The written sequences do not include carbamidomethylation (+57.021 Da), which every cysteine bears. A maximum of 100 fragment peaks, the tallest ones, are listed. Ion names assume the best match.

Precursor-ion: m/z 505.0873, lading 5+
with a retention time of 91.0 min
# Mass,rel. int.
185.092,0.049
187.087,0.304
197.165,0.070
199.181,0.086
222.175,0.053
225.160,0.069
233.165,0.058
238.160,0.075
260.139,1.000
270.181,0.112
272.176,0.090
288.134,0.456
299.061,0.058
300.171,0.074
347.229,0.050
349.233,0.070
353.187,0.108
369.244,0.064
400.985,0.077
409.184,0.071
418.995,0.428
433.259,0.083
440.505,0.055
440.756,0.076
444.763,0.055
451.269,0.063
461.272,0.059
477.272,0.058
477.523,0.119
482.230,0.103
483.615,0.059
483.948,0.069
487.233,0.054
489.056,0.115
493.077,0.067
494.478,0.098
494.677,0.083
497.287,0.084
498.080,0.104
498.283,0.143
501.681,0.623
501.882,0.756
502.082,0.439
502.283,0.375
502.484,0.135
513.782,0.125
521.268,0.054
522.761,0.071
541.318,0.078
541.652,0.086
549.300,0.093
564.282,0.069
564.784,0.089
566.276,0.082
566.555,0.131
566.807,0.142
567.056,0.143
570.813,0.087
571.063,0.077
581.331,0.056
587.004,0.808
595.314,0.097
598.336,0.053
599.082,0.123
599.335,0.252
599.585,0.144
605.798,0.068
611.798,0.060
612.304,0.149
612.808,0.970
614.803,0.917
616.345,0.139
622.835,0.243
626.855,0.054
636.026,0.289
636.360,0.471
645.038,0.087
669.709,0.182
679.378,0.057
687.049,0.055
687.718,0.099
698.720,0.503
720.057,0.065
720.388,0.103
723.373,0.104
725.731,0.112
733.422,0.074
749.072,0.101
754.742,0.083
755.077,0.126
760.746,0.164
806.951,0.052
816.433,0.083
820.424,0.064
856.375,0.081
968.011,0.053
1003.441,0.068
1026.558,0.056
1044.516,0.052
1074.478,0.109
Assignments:
* 225.16 = b2-NH3
* 347.23 = y3
* 461.27 = y4
* 497.29 = b4-H2O
* 501.68 = precursor-NH3 5+
* 501.88 = precursor-NH3 5+ iso1
* 502.08 = precursor-NH3 5+ iso2
* 502.28 = precursor-NH3 5+ iso3
* 541.32 = y14 3+
* 541.65 = y14 3+ iso1
* 587.00 = y15 3+
* 598.34 = b5-H2O
* 616.35 = b5
* 636.03 = y16 3+
* 636.36 = y16 3+ iso1
* 669.71 = y17 3+
* 687.72 = b17 3+
* 698.72 = y18 3+
* 725.73 = b18 3+
* 733.42 = y13 2+
* 754.74 = b19 3+
* 755.08 = b19 3+ iso1
* 760.75 = y19 3+
Call: KLWSTFHRPELVRPALENSLK
Assignment confidence: near certain
Modified residues: none | Formula: C116H185N33O30 | Calculated monoisotopic mass: 2520.3965 Da | Share of listed intensity explained: 36% | Protein: Aldo-keto reductase family 1 member C3 (AKR1C3, P42330) | Neutral mass: 2520.400 Da

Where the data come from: Taxon: Homo sapiens. The sample: strain: A549; material: cells; treatment: TNF-alpha; extract: diGly ubiquitin remnant enrichment, SCX fractionation; method: SILAC labelling; fraction: 6. Tandem mass spectra were obtained by HCD.